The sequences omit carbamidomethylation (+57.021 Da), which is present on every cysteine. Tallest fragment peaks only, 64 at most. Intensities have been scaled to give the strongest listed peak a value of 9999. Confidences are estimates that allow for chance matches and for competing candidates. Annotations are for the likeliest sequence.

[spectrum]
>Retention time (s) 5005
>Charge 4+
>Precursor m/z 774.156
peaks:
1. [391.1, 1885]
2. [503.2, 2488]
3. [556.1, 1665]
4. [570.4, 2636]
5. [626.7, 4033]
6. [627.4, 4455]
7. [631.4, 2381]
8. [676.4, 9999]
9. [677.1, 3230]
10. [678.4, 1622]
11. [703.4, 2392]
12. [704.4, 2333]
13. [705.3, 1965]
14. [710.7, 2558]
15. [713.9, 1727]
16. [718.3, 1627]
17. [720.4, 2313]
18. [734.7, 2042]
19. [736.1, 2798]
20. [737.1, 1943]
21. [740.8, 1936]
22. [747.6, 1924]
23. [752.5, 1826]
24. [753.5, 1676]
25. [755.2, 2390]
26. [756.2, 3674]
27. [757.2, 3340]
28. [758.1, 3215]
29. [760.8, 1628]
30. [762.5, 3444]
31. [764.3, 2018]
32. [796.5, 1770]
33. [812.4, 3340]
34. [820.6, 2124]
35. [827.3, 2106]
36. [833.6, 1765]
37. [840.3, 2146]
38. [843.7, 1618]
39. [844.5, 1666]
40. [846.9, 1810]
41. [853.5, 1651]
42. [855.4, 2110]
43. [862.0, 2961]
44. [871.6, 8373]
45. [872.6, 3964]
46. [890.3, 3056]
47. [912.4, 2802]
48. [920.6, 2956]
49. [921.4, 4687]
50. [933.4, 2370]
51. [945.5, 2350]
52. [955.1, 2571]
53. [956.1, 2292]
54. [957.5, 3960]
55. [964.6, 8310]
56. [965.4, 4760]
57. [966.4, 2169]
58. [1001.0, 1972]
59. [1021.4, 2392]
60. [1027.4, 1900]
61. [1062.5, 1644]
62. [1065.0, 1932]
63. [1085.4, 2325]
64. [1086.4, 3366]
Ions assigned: {"570.4": "b10++", "676.4": "b12++", "736.1": "y13++", "762.5": "b14++", "812.4": "b15++", "855.4": "y7", "871.6": "y16++", "921.4": "y17++", "955.1": "b18++", "1085.4": "y9"}
Sequence: NIILEEGKEILVGDVGQTVDDPYTTFVK at M+1
Estimated confidence: 0.85
Next best: something unlisted (0.15)
Modified residues: none; Elemental formula: C139H222N32O47; Calculated mass: 3091.5965 Da; Intensity explained: 24%; Precursor neutral mass: 3092.595 Da (M+1 peak)

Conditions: The protease here was trypsin. The peptide ions were fragmented by CID. MS2 resolution: low (0.5 m/z tolerance).